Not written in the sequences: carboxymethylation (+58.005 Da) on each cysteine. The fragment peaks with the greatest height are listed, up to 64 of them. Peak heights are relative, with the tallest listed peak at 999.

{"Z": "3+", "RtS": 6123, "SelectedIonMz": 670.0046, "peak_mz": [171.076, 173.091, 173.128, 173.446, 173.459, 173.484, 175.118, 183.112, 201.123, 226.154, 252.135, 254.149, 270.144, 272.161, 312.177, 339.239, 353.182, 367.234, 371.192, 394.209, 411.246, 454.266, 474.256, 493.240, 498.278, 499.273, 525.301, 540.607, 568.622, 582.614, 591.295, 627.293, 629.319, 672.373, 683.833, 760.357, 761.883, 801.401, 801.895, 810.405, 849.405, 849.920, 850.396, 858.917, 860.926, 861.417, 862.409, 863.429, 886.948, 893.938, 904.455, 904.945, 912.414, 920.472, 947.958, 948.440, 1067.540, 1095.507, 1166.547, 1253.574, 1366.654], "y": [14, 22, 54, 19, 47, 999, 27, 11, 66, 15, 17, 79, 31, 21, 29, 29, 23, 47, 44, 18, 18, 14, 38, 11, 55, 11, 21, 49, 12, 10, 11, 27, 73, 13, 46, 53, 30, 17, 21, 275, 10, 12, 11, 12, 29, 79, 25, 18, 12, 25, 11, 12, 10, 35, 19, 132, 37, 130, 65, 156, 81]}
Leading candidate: LSSTPGVISAFSTMMSVHR - 99%
Molecular formula: C86H142N24O27S2 | Calculated mass: 2006.9918 Da | Precursor error: +0.1 ppm | Observed mass: 2006.992 Da | Order not fixed by the main ion series: G6-V7
Matched peaks: 810.405 y15++, 1253.574 y11, 948.440 y8, 1095.507 y9, 1366.654 y12, 254.149 int PGV, 861.417 y7, 629.319 y5, 201.123 b2, 1166.547 y10, 498.278 y4, 173.128 a2, 760.357 y6, 367.234 int PGVI, 683.833 y12++, 371.192 b4-H2O, 270.144 b3-H2O, 761.883 y14++, 312.177 y2, 860.926 y16++, 175.118 y1, 627.293 y11++, 272.161 int ISA, 525.301 int PGVISA, 801.895 y15-NH3++, 947.958 y18++, 411.246 y3, 801.401 y15-H2O++, 454.266 int PGVIS, 183.112 b2-H2O, 904.455 y17++

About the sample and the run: The specimen is from Sus scrofa. Sample details: material: vocal fold; treatment: decellularized. The digestion used trypsin. MS used: Orbitrap Fusion.